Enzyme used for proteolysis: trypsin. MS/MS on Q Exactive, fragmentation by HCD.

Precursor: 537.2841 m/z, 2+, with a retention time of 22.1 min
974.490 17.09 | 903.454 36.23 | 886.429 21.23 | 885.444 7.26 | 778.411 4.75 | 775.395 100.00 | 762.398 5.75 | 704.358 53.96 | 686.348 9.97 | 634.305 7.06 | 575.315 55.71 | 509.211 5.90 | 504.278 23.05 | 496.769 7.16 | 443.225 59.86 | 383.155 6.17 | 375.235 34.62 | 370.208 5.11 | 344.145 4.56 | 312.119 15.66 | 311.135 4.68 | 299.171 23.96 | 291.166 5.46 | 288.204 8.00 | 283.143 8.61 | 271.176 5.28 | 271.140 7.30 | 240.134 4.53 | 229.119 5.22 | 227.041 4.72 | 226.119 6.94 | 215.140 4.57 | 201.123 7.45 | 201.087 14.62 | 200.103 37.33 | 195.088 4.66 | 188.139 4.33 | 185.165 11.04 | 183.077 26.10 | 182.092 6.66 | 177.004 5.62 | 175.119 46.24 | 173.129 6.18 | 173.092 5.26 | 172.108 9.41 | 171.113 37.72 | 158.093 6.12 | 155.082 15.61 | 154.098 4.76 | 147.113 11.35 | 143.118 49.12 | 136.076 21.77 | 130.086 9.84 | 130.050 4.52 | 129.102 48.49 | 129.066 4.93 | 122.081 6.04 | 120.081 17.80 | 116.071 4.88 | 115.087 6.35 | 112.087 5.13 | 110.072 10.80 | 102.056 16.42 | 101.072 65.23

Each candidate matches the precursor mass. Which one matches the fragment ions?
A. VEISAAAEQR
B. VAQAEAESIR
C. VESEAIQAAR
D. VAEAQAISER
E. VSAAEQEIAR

Option B: VAQAEAESIR.

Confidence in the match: 0.99
Explained peaks:
775.40: y7
101.07: imm(Q)
443.23: y8-H2O 2+
575.32: y5
704.36: y6
143.12: a2
175.12: y1
171.11: b2
200.10: internal AQ
903.45: y8
375.24: y3
183.08: internal AE-H2O
299.17: b3
504.28: y4
886.43: y8-NH3
974.49: y9
102.06: imm(E)
201.09: internal AE
686.35: y6-H2O
172.11: internal AQ-CO
288.20: y2
201.12: internal SI
271.14: internal AQA
885.44: y8-H2O
173.13: internal SI-CO
158.09: y1-NH3
271.18: a3
173.09: internal AE-CO
112.09: imm(R-NH3)
370.21: b4